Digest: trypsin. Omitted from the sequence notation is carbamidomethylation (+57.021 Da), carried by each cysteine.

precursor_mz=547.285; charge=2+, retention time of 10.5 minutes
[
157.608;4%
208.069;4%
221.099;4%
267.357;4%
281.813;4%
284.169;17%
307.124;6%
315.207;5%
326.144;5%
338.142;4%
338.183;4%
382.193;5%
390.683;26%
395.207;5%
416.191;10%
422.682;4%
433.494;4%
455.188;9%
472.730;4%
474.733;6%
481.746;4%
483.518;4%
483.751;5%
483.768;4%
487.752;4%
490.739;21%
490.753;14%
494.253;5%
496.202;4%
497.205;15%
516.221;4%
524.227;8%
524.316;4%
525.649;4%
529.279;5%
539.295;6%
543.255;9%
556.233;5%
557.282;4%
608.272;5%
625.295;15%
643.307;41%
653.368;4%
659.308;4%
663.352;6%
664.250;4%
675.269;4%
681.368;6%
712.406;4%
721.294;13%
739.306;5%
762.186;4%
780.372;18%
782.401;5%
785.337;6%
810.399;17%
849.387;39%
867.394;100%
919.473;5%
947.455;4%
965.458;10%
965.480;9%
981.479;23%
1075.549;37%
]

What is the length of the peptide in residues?
It contains 9 residues.

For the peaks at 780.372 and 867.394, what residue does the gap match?
Here the gap is 87.022, a match for serine (S) with its residue mass of 87.032.

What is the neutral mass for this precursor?
1092.555 Da, obtained as 2 × (m/z − 1.00728).

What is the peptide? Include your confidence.
1) ILSHTEEHK | very high, 99%

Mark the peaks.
{"y2+": 284.169, "int SHT": 326.144, "int LSH": 338.183, "y6++": 390.683, "y3-H2O+": 395.207, "int SHTE": 455.188, "y8-H2O++": 481.746, "y8++": 490.739, "y5-H2O+": 625.295, "y5+": 643.307, "b6-H2O+": 663.352, "b6+": 681.368, "y6+": 780.372, "a7+": 782.401, "b7+": 810.399, "y7-H2O+": 849.387, "y7+": 867.394, "b8+": 947.455}

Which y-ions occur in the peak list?
y2, y5, y6, y7 and y8.

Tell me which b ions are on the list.
b6, b7 and b8.